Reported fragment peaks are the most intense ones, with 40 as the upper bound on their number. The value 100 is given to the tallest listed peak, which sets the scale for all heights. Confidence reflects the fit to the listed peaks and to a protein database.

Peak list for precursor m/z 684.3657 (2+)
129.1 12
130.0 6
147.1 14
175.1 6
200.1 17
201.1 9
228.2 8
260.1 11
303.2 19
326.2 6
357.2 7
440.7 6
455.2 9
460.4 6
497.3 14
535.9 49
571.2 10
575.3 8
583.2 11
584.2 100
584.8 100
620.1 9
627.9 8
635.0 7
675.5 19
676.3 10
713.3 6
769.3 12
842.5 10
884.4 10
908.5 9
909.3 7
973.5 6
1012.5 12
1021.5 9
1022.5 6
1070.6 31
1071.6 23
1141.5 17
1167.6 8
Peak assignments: 147.1 [y1+ +K]; 260.1 [y2+ +I]; 713.3 [y6+]; 357.2 [y6++]; 842.5 [y7+ +E]; 973.5 [y8+ +M]; 1070.6 [y9+ +P]; 535.9 [y9++]; 1167.6 [y10+ +P]; 584.2 [y10++]; 620.1 [y11++ +A]; 440.7 [b8++]; 129.1 [y1-H2O+]; 575.3 [y10-H2O++]; 675.5 [prec-H2O++]; 1071.6 [y9+ M+1]
Peptide call: EAPPMEKPEVIK
ID confidence: very strong, 99%
Explained intensity: 49%
Bonds covered: 9 of 11

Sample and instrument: Species: Xenopus laevis. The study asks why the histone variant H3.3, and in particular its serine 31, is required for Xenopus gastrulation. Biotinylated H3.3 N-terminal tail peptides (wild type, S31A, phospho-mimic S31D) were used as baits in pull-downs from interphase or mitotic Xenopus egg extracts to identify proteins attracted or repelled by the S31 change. Recorded for this sample: material: egg extract; extract: biotinylated H3.3 N-terminal tail peptide pull-down, streptavidin beads. Digest: trypsin. Run on Orbitrap Fusion, fragmented with HCD. Fragments were measured at unit resolution, so match them within 0.5 m/z.